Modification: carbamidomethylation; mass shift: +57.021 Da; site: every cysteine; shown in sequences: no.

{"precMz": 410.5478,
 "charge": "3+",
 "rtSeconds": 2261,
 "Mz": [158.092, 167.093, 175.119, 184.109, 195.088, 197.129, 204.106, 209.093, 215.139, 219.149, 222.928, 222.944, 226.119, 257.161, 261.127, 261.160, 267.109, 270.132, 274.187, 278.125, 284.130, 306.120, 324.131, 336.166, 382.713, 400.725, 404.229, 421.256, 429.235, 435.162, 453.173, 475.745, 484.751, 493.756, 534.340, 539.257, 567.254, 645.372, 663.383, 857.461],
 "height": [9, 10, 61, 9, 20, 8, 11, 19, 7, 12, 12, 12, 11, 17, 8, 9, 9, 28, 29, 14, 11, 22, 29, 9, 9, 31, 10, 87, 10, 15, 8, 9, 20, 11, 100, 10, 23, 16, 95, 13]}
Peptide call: DKEGHELFVR
Estimated probability: 0.99
Modified residues: none
Precursor error: +1.2 ppm
Explained intensity: 79%
Backbone bonds with an ion: 8 of 9
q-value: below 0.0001
Protein: Photosystem II CP47 reaction center protein (psbB, A0A1D8DAV3)
Position in protein: 353-362
Protein's organism: Cajanus cajan
Neutral mass: 1228.622 Da
Stretches of unproven order: D1-K2
Peak annotations: 534.34 [y4]; 663.38 [y5]; 421.26 [y3]; 175.12 [y1]; 400.73 [y6 2+]; 274.19 [y2]; 324.13 [int EGH]; 567.25 [b5]; 306.12 [int EGH-H2O]; 484.75 [y8-H2O 2+]; 195.09 [int GH]; 257.16 [y2-NH3]; 645.37 [y5-H2O]; 857.46 [y7]; 493.76 [y8 2+]; 226.12 [b2-H2O]; 284.13 [b5 2+]; 429.24 [y7 2+]; 404.23 [y3-NH3]; 167.09 [int GH-CO]; 539.26 [a5]; 158.09 [y1-NH3]; 261.16 [int LF]; 267.11 [int HE]; 453.17 [int EGHE]

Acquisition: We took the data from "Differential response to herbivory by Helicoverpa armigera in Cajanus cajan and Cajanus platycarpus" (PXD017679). The analysed material came from Cajanus cajan. Sample conditions: material: leaf. The digesting enzyme was trypsin. MS used: Q Exactive HF.